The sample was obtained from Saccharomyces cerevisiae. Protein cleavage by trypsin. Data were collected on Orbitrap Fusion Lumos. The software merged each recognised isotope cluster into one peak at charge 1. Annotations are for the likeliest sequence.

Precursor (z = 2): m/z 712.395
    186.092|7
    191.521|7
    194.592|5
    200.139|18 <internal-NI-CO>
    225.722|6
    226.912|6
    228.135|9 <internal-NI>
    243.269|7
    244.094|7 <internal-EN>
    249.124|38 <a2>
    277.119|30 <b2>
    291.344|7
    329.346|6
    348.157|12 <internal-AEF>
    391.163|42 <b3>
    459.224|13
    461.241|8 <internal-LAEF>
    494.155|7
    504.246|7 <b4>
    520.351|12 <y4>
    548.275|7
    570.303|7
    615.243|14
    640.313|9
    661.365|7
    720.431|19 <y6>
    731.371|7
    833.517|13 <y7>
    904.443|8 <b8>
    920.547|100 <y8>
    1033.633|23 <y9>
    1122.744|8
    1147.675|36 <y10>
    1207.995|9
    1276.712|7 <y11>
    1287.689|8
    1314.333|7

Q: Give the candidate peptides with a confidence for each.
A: FENISLAEFILK (confidence 0.99)

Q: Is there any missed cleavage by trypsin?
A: Missed sites: 0.